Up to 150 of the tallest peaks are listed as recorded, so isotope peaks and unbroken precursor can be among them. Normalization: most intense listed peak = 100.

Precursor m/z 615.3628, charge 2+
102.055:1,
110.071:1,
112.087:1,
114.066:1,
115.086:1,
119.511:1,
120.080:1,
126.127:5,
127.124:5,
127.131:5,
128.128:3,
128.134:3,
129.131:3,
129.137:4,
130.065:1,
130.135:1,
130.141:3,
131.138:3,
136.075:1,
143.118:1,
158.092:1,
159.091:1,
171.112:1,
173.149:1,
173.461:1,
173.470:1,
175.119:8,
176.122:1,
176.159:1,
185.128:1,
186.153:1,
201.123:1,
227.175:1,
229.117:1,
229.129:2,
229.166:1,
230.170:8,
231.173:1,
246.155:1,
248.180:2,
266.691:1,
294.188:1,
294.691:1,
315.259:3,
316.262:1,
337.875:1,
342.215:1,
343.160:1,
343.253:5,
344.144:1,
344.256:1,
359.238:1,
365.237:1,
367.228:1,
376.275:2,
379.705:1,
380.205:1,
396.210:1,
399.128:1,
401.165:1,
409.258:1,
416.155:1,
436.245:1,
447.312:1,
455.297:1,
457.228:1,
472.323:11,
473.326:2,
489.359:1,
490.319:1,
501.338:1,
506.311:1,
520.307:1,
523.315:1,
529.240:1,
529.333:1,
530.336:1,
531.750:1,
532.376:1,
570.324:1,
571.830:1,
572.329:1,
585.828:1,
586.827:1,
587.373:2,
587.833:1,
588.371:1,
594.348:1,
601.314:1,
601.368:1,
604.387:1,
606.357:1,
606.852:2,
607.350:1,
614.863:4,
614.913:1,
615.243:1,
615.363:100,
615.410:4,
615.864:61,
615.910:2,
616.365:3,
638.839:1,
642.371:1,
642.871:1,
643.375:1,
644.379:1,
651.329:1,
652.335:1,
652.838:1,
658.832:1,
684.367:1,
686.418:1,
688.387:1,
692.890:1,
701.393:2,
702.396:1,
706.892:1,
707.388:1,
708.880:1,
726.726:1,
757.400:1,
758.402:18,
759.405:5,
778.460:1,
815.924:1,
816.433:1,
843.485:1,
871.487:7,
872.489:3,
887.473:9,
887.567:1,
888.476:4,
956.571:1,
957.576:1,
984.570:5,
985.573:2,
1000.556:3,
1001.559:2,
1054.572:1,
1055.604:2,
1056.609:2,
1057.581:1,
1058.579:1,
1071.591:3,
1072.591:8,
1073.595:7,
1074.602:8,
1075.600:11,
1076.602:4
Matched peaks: 175.119 y1, 246.155 y2, 359.238 y3, 472.323 y4, 701.393 y6, 887.473 y7, 343.253 b1, 529.333 b2, 643.375 b3, 758.402 b4, 871.487 b5, 984.570 b6, 1055.604 b7, 158.092 y1-NH3, 229.129 y2-NH3, 342.215 y3-NH3, 455.297 y4-NH3, 570.324 y5-NH3, 684.367 y6-NH3, 315.259 a1, 501.338 a2, 843.485 a5, 956.571 a6, 606.357 p-H2O^2, 606.852 p-NH3^2, 615.363 p^2, 185.128 LA internal, 201.123 DL-CO internal, 227.175 LL internal, 229.117 DL internal, 343.160 NDL internal, 416.155 WND internal, 529.240 WNDL internal, 112.087 imm R-NH3, 159.091 imm W, 230.170 cleaved tag, 126.127 reporter ion, 127.124 reporter ion, 127.131 reporter ion, 128.128 reporter ion, 128.134 reporter ion, 129.131 reporter ion, 129.137 reporter ion, 130.135 reporter ion, 130.141 reporter ion, 131.138 reporter ion, 176.122 y1 M+1, 231.173 cleaved tag M+1, 316.262 a1 M+1, 344.256 b1 M+1, 473.326 y4 M+1, 530.336 b2 M+1, 607.350 p-NH3^2 M+1, 615.864 p^2 M+1, 616.365 p^2 M+2, 644.379 b3 M+1, 702.396 y6 M+1, 759.405 b4 M+1, 872.489 b5 M+1, 888.476 y7 M+1, 957.576 a6 M+1, 985.573 b6 M+1, 1056.609 b7 M+1
Suggested sequence: (+229.16)-IWNDLLAR
Conf.: confident, 99%
Mods: a TMT 6/10/11-plex tag on the N-terminus | Mass error: -1.7 ppm | Intensity explained: 77% | Bonds covered: 7 of 7 | Protein: Chalcone isomerase-like protein (CTHT_0068870, G0SH64) | Location: 231-238 | Order not shown by the fragments: none

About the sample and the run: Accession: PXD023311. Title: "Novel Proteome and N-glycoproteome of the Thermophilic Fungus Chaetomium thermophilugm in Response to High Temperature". Sampled organism(s): Thermochaetoides thermophila. Conditions of this sample: strain: CGMCC 3.17990; material: mycelium; medium: CCM medium; time: 3 days growth; temperature: 30, 50 and 55 °C mixed in one TMT set; fraction: 4. The protease here was trypsin. MS instrument: Q Exactive Plus | fragmentation: HCD.